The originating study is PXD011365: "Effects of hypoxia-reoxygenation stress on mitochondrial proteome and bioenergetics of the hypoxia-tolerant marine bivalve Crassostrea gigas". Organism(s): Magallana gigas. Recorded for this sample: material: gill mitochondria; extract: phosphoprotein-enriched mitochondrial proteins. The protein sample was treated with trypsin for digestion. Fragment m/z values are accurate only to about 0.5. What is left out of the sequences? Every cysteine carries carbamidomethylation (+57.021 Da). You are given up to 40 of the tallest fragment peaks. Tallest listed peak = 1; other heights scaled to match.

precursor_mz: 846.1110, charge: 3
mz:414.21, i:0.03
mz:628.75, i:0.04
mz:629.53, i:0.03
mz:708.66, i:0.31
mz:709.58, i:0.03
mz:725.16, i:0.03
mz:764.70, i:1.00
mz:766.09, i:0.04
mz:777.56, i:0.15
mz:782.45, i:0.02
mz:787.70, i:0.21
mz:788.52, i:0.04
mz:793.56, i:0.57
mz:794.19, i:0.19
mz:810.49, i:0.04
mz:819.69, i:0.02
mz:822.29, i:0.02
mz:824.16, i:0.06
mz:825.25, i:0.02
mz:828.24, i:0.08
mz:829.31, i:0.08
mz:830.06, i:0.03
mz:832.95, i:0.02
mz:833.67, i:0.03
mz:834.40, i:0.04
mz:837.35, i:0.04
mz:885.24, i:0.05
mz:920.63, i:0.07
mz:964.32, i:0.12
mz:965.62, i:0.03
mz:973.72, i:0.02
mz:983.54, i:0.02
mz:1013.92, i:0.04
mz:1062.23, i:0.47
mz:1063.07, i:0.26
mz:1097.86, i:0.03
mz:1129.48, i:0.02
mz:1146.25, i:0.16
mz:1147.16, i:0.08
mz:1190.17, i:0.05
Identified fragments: 777.56 y14++, 920.63 y17++, 964.32 y18++, 1062.23 y20++, 708.66 y20+++, 1097.86 y21++, 764.70 y22+++, 793.56 y23+++, 414.21 b5+, 983.54 b11+, 787.70 y23-H2O+++, 837.35 b10-H2O+, 1146.25 b23++ or y22++
Assignment: SASPAPVSASQPSIKPQTPTQETVK, fairly high, 90%
Modified residues: none | Formula: C109H182N30O39 | Precursor mass error: -2.7 ppm | Intensity explained: 69% | Bond coverage: 7 of 24 | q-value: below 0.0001 | Residues whose order the peaks leave open: S1-A2, P6-V7, A9-Q11, P12-K25